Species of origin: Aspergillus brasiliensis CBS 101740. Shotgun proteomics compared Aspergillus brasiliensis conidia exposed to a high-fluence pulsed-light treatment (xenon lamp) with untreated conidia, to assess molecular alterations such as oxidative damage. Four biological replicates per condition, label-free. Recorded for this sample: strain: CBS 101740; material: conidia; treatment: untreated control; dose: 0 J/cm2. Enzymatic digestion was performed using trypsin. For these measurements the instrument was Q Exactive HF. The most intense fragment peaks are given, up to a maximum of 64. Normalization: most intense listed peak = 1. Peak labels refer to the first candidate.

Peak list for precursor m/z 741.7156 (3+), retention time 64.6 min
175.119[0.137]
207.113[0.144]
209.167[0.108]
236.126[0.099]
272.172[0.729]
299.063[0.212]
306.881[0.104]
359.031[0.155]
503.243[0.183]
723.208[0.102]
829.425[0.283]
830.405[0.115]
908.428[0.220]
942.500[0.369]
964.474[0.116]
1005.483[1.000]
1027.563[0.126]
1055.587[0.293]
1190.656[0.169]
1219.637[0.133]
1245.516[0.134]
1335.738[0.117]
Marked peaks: 175.119 y1, 908.428 y8, 1005.483 y9, 503.243 y9^2, 829.425 b7, 942.500 b8, 1055.587 b9
Proposed peptide: EGERPFLILYPSTTEEVSR (high, 90%)
Mods: none
Elemental formula: C99H155N25O33
Calculated monoisotopic mass: 2222.1219 Da
Mass error: +1.4 ppm
Bond coverage: 6 of 18
Taxon: Aspergillus brasiliensis
Residues whose order the peaks leave open: E1-L7, S12-S18